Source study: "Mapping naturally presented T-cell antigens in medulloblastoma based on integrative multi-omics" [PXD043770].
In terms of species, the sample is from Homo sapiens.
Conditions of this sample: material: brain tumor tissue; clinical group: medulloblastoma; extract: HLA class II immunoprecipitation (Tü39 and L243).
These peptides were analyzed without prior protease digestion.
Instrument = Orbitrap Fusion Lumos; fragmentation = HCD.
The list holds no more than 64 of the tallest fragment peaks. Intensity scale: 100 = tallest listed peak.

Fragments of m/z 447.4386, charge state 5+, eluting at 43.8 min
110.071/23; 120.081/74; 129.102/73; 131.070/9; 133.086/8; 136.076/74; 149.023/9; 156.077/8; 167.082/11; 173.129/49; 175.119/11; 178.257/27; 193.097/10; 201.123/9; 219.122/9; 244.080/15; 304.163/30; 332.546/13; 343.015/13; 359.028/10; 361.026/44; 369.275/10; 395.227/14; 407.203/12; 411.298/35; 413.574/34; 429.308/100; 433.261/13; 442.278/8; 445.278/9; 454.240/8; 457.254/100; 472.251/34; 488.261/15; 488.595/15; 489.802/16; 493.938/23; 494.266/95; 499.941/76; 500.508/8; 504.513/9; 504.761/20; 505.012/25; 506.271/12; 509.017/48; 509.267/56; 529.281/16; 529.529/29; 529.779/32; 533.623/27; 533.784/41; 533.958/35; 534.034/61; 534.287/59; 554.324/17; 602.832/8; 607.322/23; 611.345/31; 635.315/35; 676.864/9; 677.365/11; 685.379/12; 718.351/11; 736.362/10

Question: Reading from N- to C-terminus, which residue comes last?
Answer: Arginine (R).

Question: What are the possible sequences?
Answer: TVRDYTQMNELQRRLGPR (confidence 0.99)

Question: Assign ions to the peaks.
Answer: 175.119 (y1 +R); 442.278 (y4 +LGP); 332.546 (y8^3); 413.574 (y10^3 +NE); 685.379 (y11^2 +M); 457.254 (y11^3); 499.941 (y12^3 +Q); 533.623 (y13^3 +T); 201.123 (b2 +TV); 472.251 (b4 +RD); 635.315 (b5 +Y); 736.362 (b6 +T); 433.261 (y7-17^2); 489.802 (y8-17^2); 554.324 (y9-17^2); 611.345 (y10-17^2); 676.864 (y11-17^2); 454.240 (b4-18); 718.351 (b6-18); 173.129 (a2); 607.322 (a5); 136.076 (Y immonium); 533.958 (y13^3 13C); 677.365 (y11-17^2 13C)

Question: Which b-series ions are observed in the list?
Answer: b2, b4, b5 and b6.

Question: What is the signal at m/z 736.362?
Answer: Peak at m/z 736.362, assigned b6: the first 6 residues (TVRDYT), charge 1+.